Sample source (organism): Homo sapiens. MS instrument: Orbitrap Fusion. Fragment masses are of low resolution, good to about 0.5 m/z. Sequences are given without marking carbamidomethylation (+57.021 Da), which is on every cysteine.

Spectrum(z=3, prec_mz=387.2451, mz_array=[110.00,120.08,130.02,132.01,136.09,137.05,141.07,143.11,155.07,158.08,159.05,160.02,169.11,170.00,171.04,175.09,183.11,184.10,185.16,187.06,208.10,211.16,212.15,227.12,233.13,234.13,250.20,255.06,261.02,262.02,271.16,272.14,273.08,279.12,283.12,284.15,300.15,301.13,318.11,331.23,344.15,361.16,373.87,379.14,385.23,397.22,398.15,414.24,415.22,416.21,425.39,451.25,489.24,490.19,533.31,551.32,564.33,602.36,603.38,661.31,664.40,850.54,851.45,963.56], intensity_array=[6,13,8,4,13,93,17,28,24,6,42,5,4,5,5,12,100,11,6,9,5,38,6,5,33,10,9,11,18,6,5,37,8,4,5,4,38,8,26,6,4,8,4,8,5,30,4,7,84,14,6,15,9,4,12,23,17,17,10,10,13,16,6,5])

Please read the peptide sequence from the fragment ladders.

The precursor has m/z 387.2451 and charge 3+, which gives a neutral mass of 1158.713 Da.

y ions: C-terminus first, starting mass water plus a proton (19.018):
y ion 155.07: +136.05 = an unresolved gap
y ion 318.11: +163.04 = Y
y ion 415.22: +97.11 = P
y ion 551.32: +136.10 = an unresolved gap
y ion 664.40: +113.08 = L/I
y ion 850.54: +186.14 = W
y ion 963.56: +113.02 = L/I
The whole peptide (MH+) lies 196.16 above the last y ion, matching a gap, perhaps P + V

These singly charged ions give only part of the sequence: [196.16 Da]LWL[136.10 Da]PY[136.05 Da]. Read L as L or I.

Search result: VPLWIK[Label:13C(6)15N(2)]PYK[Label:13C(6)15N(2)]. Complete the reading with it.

196.16 Da is VP, whose residues add up to 196.121.
136.10 Da is K[Label:13C(6)15N(2)], whose residues add up to 136.109.
136.05 Da is K[Label:13C(6)15N(2)], whose residues add up to 136.109.
Peptide mass: 1158.714 Da (calculated).

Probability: 0.99
Interpreted peaks: Imm-Y (136.09), y1-H2O (137.05), y1 (155.07), Imm-W (159.05), a2 (169.11), y3^2+ (208.10), y2-H2O (300.15), y2 (318.11), y3-H2O (397.22), y3 (415.22), y3 13C (416.21), y4 (551.32), y5 (664.40), y6 (850.54), y6 13C (851.45), y7 (963.56)